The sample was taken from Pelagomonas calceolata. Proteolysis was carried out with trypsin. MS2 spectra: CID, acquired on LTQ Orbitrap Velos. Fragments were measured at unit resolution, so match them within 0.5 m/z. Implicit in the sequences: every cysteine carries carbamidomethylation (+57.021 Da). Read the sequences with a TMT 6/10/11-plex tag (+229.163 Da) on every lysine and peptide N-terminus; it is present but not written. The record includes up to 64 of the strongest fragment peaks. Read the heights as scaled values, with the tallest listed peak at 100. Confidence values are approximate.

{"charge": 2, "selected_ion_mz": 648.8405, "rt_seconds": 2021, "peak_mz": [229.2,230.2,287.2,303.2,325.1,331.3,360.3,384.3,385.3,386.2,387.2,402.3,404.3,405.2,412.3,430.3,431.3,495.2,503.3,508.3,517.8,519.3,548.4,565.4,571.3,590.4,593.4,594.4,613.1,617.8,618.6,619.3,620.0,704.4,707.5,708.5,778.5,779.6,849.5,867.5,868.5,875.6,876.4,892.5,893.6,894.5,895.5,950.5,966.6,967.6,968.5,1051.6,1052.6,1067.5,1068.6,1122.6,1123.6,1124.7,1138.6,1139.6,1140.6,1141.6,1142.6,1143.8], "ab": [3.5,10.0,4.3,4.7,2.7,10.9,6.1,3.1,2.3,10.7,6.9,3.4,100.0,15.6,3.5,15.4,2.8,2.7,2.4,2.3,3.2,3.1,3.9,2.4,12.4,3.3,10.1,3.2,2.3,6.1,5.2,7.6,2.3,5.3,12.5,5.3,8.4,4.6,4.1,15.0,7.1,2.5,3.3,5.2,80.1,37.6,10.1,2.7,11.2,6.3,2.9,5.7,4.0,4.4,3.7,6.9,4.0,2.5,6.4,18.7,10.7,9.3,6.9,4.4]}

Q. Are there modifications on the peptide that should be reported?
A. Negative.

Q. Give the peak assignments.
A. {"404.3": "y4", "519.3": "y5 +D", "590.4": "y6 +A", "704.4": "y7 +N", "867.5": "y8 +Y", "966.6": "y9 +V", "331.3": "b1 +T", "430.3": "b2 +V", "593.4": "b3 +Y", "707.5": "b4 +N", "778.5": "b5 +A", "893.6": "b6 +D", "950.5": "b7 +G", "1051.6": "b8 +T", "1122.6": "b9 +A", "229.2": "y2-NH3", "386.2": "y4-H2O", "849.5": "y8-H2O", "412.3": "b2-H2O", "876.4": "b6-NH3", "303.2": "a1", "402.3": "a2", "565.4": "a3", "405.2": "y4 13C", "431.3": "b2 13C", "594.4": "b3 13C", "708.5": "b4 13C", "779.6": "b5 13C", "868.5": "y8 13C", "894.5": "b6 13C", "967.6": "y9 13C", "1052.6": "b8 13C", "1123.6": "b9 13C"}

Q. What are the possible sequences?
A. TVYNADGTAR (0.99)

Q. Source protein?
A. Tryptophan synthase beta chain-like PALP domain-containing protein (PCAL00307_LOCUS7109, A0A6S8T3M4), residues 415 to 424.

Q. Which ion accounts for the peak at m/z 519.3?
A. The peak at m/z 519.3 comes from y5, that is, the last 5 residues (DGTAR), charge 1+.

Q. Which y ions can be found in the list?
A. y4, y5, y6, y7, y8 and y9.

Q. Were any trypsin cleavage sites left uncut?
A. It has none.